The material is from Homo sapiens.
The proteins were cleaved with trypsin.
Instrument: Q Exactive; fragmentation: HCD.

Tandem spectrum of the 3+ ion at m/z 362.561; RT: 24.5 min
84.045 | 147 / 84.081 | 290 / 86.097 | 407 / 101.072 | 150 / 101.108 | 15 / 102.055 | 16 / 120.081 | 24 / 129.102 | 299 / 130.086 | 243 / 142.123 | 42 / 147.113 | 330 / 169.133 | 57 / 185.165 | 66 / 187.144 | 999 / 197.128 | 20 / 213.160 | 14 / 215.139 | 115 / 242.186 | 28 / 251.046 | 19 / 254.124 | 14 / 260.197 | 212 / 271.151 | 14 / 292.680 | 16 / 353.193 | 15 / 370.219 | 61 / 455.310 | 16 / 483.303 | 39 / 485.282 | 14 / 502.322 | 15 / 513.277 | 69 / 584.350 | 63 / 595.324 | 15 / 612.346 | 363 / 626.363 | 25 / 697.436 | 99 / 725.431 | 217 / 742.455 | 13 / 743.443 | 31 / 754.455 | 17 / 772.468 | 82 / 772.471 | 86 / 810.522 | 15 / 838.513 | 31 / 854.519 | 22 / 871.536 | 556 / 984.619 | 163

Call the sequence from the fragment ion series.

With a charge of 3+, the precursor at m/z 362.561 amounts to 1084.661 Da as a neutral molecule.

The y ions, taken from the C-terminus, build up from water plus a proton (19.018):
y1 147.113: +128.095 = K
y2 260.197: +113.084 = L/I
y4 502.322: +242.125 = tentatively E + L/I, or K + N, order unknown
y6 772.468: +270.146 = tentatively N + R, order unknown
y7 871.536: +99.068 = V
y8 984.619: +113.083 = L/I
Between the last y ion and the whole peptide (MH+): 101.05 = T

b series read N-terminus first; origin at a proton (1.007):
b2 215.139: +214.132 = tentatively L/I + T, order unknown
b(n) 584.350: +369.211 = an unread stretch
b(n) 697.436: +113.086 = L/I
What is left from the last b ion to MH+ less water: 370.22 = an unread stretch

Between the cleavages of b 697.436 and y 260.197, by the precursor mass: 129.04 = E

From these steps alone: TLV{270.146}LELK. Each L may be isoleucine.

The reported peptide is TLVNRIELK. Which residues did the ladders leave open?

270.146 = NR (calculated 270.144)
The peptide's calculated mass is 1084.660 Da.

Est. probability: 99%
What each peak is: 187.14: a2, 871.54: y7, 86.10: imm L/I, 147.11: y1, 129.10: y1-H2O, 84.08: imm K-NH3, 130.09: y1-NH3, 260.20: y2, 984.62: y8, 84.05: imm E-H2O, 215.14: b2, 697.44: b6, 772.47: y6, 513.28: internal NRIE, 185.17: internal LV-CO, 584.35: b5, 370.22: internal VNR, 483.30: internal LVNR, 242.19: y2-H2O, 197.13: b2-H2O, 754.46: y6-H2O, 102.06: imm E, 292.68: b5++, 101.11: imm K, 502.32: y4, 213.16: internal LV, 271.15: internal NR